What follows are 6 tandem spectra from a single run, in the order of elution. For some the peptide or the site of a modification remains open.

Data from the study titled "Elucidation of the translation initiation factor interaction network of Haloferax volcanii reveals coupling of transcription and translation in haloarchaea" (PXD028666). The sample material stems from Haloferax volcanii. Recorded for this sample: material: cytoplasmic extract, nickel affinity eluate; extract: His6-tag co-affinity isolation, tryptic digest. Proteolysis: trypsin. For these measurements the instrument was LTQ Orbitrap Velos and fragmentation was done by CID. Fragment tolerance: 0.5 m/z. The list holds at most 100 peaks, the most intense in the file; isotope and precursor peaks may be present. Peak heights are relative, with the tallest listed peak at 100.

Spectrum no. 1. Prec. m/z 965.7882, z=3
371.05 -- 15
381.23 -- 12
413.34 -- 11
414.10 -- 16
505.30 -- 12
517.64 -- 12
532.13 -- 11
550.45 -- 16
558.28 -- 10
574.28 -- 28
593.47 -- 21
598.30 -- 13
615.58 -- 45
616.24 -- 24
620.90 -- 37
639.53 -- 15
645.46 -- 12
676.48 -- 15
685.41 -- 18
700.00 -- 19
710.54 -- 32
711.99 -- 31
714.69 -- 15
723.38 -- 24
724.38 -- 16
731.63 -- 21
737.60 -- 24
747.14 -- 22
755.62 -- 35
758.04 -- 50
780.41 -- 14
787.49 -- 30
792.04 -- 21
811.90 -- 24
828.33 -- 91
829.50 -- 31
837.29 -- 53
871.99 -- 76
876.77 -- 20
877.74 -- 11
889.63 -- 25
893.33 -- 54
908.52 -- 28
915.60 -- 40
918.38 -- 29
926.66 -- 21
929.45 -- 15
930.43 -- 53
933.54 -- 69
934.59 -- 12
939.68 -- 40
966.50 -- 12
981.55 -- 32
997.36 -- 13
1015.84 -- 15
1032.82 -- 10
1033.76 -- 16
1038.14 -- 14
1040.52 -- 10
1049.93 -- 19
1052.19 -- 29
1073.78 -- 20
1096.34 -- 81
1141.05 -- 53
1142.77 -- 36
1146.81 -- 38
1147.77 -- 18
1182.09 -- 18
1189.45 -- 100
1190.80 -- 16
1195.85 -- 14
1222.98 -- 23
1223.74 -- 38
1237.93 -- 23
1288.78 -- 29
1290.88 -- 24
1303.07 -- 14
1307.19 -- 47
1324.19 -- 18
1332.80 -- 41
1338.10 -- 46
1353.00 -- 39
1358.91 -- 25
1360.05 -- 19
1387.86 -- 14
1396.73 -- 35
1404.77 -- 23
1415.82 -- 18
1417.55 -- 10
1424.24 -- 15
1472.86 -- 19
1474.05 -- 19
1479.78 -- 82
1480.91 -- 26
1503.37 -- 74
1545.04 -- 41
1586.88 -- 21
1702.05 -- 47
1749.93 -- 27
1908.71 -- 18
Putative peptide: TVEM[+15.9949]HHEEVDQAGPGDNVGFNVRGVGK picked at isotope +1
Reliability: tentative, 55%
Fragment matches:
* 505.30 = b(8)^2+
* 558.28 = y(17)^3+
* 615.58 = y(6)
* 676.48 = b(11)^2+
* 711.99 = b(12)^2+
* 731.63 = b(13)-18^2+
* 876.77 = y(8)
* 877.74 = y(8) isotope
* 915.60 = y(9)-18
* 933.54 = y(9)
* 934.59 = y(9) isotope
* 981.55 = b(18)^2+
* 1032.82 = y(10)
* 1146.81 = y(11)
* 1147.77 = y(11) isotope
* 1223.74 = b(10)
* 1404.77 = b(12)-18
* 1415.82 = y(14)
* 1472.86 = y(15)
* 1474.05 = y(15) isotope
* 1479.78 = b(13)
* 1480.91 = b(13) isotope

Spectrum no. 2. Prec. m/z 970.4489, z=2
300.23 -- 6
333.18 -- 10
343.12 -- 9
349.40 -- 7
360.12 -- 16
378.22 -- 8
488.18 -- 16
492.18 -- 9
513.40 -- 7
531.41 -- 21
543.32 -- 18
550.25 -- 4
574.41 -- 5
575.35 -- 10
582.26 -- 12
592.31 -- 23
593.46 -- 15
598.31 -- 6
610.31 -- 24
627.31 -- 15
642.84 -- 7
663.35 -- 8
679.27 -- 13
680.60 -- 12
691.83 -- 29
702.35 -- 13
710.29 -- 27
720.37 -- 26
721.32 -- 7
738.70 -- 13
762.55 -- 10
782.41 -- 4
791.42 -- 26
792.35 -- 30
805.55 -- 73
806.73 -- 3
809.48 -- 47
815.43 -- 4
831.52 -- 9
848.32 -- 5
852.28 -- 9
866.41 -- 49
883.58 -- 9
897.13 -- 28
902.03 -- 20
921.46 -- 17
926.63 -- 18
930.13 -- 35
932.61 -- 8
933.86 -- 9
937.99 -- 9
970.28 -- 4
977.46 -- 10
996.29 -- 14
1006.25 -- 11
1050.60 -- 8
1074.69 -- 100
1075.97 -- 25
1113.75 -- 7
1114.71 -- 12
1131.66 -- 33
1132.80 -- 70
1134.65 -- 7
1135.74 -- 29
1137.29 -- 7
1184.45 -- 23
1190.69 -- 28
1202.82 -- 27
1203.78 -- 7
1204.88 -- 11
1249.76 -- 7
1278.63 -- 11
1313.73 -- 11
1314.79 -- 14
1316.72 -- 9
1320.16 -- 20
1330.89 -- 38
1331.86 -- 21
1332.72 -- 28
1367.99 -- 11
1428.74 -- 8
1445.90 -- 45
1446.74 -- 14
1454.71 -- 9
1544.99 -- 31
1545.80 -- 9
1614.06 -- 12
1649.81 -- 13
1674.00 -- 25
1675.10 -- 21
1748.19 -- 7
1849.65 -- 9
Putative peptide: HEEVDQAGPGDNVGFNVR
Reliability: firm, 99%
Modifications: none | Error: +0.6 ppm | Explained intensity: 52% | Specificity: one end was not made by the enzyme
Fragment matches:
* 378.22 = b(3)-18
* 574.41 = y(5)-18
* 592.31 = b(5)-18 or y(5)
* 610.31 = b(5)
* 720.37 = b(6)-18
* 738.70 = b(6)
* 791.42 = b(7)-18
* 792.35 = b(7)-17
* 805.55 = y(7)
* 806.73 = y(7) isotope
* 809.48 = b(7)
* 848.32 = b(8)-18
* 866.41 = b(8)
* 883.58 = b(17)^2+
* 902.03 = y(17)^2+
* 977.46 = y(9)
* 1074.69 = y(10)
* 1113.75 = y(11)-18
* 1114.71 = y(11)-17
* 1131.66 = y(11)
* 1135.74 = b(11)
* 1202.82 = y(12)
* 1203.78 = y(12) isotope
* 1249.76 = b(12)
* 1313.73 = y(13)-17
* 1330.89 = y(13)
* 1331.86 = y(13) isotope
* 1428.74 = y(14)-17
* 1445.90 = y(14)
* 1446.74 = y(14) isotope
* 1544.99 = y(15)
* 1545.80 = y(15) isotope
* 1649.81 = b(16)-17
* 1674.00 = y(16)
* 1675.10 = y(16) isotope
* 1748.19 = b(17)-18

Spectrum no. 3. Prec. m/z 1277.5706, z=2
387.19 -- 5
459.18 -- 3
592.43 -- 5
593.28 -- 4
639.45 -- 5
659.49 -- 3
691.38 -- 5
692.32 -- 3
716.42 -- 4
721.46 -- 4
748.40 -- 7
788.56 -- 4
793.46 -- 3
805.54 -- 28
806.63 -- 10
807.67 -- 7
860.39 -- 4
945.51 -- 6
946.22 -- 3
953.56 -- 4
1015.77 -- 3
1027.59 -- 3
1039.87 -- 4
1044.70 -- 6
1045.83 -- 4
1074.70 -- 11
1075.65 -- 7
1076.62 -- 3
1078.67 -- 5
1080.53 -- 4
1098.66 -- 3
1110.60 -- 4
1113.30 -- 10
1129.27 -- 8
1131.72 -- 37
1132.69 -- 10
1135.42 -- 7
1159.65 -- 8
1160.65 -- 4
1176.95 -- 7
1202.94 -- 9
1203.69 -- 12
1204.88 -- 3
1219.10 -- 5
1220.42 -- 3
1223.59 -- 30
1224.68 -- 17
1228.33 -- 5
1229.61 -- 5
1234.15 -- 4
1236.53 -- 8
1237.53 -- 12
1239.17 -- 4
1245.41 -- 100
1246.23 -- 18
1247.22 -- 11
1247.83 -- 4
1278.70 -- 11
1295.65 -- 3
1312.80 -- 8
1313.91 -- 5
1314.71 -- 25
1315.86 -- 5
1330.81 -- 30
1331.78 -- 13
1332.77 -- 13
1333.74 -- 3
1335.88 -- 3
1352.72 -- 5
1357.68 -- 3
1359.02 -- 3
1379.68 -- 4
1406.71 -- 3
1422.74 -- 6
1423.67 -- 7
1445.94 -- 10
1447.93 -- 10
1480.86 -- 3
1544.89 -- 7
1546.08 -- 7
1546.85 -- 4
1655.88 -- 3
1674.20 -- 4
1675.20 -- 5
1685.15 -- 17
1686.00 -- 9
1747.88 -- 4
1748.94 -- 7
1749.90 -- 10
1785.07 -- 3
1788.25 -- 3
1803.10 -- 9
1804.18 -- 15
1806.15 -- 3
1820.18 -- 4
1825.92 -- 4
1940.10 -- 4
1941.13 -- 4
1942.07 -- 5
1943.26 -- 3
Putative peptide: TVEM[+15.9949]HHEEVDQAGPGDNVGFNVR picked at isotope +1
Reliability: fair, 65%
Fragment matches:
* 592.43 = y(5)
* 788.56 = y(7)-17
* 805.54 = y(7)
* 806.63 = y(7) isotope
* 1074.70 = y(10)
* 1075.65 = y(10) isotope
* 1080.53 = a(9)
* 1131.72 = y(11)
* 1132.69 = y(11) isotope
* 1223.59 = b(10)
* 1224.68 = b(10) isotope
* 1312.80 = y(13)-18
* 1313.91 = y(13)-18 isotope
* 1330.81 = y(13)
* 1331.78 = y(13) isotope
* 1422.74 = b(12)
* 1445.94 = y(14)
* 1544.89 = y(15)
* 1546.08 = y(15) isotope
* 1655.88 = y(16)-18
* 1748.94 = b(16)
* 1803.10 = y(17)
* 1940.10 = y(18)
* 1941.13 = y(18) isotope

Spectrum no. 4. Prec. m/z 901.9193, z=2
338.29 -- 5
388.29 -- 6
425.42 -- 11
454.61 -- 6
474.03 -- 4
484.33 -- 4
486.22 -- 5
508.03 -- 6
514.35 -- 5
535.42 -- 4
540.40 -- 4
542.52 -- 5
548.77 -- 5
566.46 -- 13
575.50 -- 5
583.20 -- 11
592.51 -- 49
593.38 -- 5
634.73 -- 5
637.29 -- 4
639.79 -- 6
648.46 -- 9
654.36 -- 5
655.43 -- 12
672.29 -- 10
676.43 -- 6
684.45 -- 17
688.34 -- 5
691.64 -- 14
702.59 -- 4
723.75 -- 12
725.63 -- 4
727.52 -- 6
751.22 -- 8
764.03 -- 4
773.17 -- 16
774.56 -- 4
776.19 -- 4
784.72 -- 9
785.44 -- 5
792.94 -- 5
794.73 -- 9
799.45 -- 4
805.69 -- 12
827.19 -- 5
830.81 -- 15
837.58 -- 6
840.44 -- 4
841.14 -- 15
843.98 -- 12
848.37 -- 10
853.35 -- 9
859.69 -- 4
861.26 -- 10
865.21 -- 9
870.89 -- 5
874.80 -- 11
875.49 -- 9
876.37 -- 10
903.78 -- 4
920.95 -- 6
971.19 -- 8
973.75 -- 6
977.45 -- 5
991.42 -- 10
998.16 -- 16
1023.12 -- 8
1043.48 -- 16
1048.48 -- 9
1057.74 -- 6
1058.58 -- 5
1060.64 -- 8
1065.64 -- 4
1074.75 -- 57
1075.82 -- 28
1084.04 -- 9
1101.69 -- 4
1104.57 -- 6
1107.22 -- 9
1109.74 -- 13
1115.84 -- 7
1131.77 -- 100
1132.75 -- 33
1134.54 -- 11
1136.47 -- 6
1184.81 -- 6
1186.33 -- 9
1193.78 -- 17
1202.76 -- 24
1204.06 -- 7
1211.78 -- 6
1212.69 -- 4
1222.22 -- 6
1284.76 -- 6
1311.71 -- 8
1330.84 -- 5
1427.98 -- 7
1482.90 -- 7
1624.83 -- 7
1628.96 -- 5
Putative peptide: EEVDQAGPGDNVGFNVR
Reliability: firm, 99%
Modifications: none | Error: +0.5 ppm | Explained intensity: 45% | Specificity: one end was not made by the enzyme
Fragment matches:
* 388.29 = y(3)
* 535.42 = y(4)
* 566.46 = y(11)^2+
* 575.50 = y(5)-17
* 592.51 = y(5)
* 593.38 = y(5) isotope
* 654.36 = b(6)-18
* 655.43 = b(6)-17
* 691.64 = y(6)
* 723.75 = y(14)^2+
* 773.17 = y(15)^2+
* 805.69 = y(7)
* 837.58 = y(16)^2+
* 1057.74 = y(10)-17
* 1074.75 = y(10)
* 1075.82 = y(10) isotope
* 1131.77 = y(11)
* 1132.75 = y(11) isotope
* 1184.81 = y(12)-18
* 1193.78 = b(12)-18
* 1202.76 = y(12)
* 1211.78 = b(12)
* 1212.69 = b(12) isotope
* 1330.84 = y(13)
* 1628.96 = b(16)

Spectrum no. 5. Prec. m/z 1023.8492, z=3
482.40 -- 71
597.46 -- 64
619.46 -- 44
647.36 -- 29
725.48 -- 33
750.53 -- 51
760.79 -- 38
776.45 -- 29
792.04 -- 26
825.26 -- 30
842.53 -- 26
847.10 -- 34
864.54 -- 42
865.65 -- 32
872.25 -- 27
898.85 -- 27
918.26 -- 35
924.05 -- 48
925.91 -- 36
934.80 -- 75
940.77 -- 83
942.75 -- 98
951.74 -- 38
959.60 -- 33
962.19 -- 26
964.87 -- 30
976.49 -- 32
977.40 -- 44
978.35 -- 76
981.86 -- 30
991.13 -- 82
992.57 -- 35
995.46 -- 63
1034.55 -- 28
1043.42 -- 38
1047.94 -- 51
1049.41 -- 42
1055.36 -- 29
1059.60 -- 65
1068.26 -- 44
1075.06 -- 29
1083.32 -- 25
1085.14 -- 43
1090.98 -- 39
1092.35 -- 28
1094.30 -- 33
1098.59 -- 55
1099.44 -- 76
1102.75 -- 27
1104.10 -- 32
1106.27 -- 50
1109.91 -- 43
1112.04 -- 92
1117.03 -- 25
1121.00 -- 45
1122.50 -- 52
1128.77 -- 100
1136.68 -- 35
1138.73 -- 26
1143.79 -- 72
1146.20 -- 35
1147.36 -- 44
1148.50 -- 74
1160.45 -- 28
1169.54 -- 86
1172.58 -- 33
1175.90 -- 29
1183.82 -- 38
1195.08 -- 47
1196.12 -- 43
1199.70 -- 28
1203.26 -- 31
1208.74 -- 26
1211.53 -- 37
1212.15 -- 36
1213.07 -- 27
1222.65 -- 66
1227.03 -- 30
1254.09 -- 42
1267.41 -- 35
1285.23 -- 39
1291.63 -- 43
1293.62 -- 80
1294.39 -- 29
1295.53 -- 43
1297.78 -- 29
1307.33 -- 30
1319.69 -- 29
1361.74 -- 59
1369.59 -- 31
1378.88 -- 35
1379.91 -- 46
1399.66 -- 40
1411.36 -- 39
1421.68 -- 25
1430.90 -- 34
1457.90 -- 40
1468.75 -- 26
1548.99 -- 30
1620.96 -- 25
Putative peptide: KVAGQYQ[+0.9840]IDSETLDAAADDLTIMHPLPR
Reliability: good, 85%
Modifications: deamidation on Q7 | Error: +4.3 ppm | Explained intensity: 16% | Protein's organism: Haloferax volcanii
Fragment matches:
* 482.40 = y(4)
* 619.46 = y(5)
* 647.36 = b(6)
* 750.53 = y(6)
* 760.79 = y(14)^2+
* 776.45 = b(7)
* 925.91 = y(17)^2+
* 1090.98 = y(20)^2+
* 1104.10 = b(21)^2+
* 1138.73 = y(21)-18^2+
* 1160.45 = b(22)^2+
* 1212.15 = y(22)^2+
* 1293.62 = y(23)^2+
* 1378.88 = y(12)
* 1399.66 = b(26)^2+
* 1421.68 = y(26)^2+
* 1620.96 = b(15)

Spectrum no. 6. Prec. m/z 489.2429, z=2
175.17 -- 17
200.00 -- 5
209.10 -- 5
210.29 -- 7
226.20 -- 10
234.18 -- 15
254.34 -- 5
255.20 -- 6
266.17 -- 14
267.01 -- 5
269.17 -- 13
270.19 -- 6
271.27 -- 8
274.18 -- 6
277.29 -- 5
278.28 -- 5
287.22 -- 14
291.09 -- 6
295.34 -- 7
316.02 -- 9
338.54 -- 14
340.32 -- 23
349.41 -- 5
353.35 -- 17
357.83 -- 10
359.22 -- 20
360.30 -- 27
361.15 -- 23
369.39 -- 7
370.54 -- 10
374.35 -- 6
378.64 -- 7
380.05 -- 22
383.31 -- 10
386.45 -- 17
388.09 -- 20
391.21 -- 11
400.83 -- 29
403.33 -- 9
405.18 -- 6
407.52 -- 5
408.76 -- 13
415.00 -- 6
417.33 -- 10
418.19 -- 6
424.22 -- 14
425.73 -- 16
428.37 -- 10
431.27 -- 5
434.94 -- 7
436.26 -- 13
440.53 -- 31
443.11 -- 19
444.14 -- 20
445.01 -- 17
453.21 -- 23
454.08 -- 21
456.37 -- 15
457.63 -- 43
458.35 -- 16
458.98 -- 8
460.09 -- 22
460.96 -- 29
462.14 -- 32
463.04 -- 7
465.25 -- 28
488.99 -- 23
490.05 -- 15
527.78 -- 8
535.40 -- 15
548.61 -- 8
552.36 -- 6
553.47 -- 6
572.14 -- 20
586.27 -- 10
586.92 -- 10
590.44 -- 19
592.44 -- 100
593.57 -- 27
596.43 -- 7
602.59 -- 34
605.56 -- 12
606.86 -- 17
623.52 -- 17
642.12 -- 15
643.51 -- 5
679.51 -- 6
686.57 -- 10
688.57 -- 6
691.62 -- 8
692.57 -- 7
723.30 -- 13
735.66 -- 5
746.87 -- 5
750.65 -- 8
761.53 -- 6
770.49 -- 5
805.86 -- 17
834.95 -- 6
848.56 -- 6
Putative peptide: GDNVGFNVR
Reliability: firm, 99%
Modifications: none | Error: -1.4 ppm | Explained intensity: 20% | Specificity: one end was not made by the enzyme
Fragment matches:
* 175.17 = y(1)
* 269.17 = b(3)-18
* 274.18 = y(2)
* 287.22 = b(3)
* 443.11 = b(5)
* 460.96 = y(8)^2+
* 535.40 = y(4)
* 590.44 = b(6)
* 592.44 = y(5)
* 593.57 = y(5) isotope
* 691.62 = y(6)